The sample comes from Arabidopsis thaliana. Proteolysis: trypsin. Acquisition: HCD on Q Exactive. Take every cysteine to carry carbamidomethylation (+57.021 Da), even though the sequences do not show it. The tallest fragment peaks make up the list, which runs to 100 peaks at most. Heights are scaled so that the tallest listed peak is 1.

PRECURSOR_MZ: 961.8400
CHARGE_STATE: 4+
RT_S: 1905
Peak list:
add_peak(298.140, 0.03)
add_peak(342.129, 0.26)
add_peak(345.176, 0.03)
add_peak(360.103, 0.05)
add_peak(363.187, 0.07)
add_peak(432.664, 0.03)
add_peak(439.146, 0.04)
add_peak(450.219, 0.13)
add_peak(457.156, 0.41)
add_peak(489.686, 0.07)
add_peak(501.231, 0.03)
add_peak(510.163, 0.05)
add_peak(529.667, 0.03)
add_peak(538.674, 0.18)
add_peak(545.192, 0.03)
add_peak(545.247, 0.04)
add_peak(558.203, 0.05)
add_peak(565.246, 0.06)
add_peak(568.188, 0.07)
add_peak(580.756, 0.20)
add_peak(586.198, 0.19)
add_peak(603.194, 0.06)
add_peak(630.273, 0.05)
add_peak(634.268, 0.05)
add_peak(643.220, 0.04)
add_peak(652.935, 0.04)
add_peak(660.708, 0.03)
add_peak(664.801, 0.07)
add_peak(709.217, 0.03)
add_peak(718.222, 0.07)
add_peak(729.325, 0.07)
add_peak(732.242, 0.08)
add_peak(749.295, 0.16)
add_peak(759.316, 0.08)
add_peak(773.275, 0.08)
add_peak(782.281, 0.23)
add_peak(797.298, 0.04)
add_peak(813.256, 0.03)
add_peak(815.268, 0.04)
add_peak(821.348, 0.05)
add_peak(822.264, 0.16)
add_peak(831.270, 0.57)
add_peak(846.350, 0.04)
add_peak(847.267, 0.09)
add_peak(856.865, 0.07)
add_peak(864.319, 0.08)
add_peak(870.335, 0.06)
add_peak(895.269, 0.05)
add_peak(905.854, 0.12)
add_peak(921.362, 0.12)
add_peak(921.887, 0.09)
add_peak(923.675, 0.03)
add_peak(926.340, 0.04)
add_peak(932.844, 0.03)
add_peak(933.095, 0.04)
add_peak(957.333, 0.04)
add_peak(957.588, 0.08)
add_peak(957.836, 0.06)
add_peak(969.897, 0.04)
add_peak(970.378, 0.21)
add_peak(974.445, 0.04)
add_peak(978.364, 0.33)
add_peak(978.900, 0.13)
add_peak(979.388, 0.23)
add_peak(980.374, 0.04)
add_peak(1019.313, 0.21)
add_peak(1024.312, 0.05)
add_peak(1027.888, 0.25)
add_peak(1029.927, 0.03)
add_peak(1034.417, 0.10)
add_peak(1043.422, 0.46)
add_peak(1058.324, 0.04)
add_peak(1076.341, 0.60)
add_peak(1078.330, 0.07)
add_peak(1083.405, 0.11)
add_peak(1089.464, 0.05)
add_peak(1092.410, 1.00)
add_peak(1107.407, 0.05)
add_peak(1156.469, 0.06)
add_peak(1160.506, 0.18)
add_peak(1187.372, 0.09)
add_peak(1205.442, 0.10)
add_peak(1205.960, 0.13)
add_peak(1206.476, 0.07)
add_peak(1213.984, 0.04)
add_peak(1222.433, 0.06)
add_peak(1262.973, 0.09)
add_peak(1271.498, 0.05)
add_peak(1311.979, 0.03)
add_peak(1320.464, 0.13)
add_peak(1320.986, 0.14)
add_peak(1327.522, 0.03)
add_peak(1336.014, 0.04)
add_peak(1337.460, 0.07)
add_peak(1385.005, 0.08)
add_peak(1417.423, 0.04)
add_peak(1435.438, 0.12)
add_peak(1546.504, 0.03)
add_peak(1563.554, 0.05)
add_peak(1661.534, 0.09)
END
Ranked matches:
#1 KNEEEESKDAPAES(ph)DAEDEPEDDEGGDDS(ph)DSESK [0.99]
PTMs: phosphorylation on S14 and phosphorylation on S29
Calculated mass: 3843.3325 Da
Neutral mass: 3843.331 Da
Stretches of unproven order: K1-E4, P11-A12, S14-D15, P20-E21, G26-D27, E32-K34
Assigned peaks:
298.140,internal PAE
342.129,internal DEP
345.176,y3-18
360.103,internal EDD
363.187,y3
432.664,y8-98^2
450.219,y4
457.156,internal PEDD
489.686,y10-98^2
501.231,b4
510.163,y9^2
529.667,y10-18^2
538.674,y10^2
565.246,y5
580.756,b10^2
586.198,internal PEDDE
603.194,y11^2
630.273,b5
634.268,y6-98
643.220,internal PEDDEG
660.708,y12^2
664.801,b12^2
709.217,y13-18^2
718.222,y13^2
729.325,b13^2
732.242,y6
749.295,y7-98
759.316,b6
782.281,y15-98^2
821.348,b15-98^2
822.264,y15-18^2
831.270,y15^2
846.350,b7
847.267,y7
856.865,b16-98^2
864.319,y8-98
870.335,b15^2
905.854,b16^2
923.675,b24^3
957.333,p-18^4
957.588,p-17^4
957.836,p-17^4 M+1
970.378,b17^2
974.445,b8
978.364,y10-98
978.900,b18-98^2
1019.313,y9
1027.888,b18^2
1043.422,b19-98^2
1058.324,y10-18
1076.341,y10
1083.405,b19-18^2
1089.464,b9
1092.410,b19^2
1107.407,y11-98
1156.469,b21-98^2
1160.506,b10
1187.372,y11-18
1213.984,b22-98^2
1222.433,y12-98
1262.973,b22^2
1271.498,b23-98^2
1311.979,b23-17^2
1336.014,b24-98^2
1337.460,y13-98
1385.005,b24^2
1417.423,y13-18
1435.438,y13
1563.554,y15-98
1661.534,y15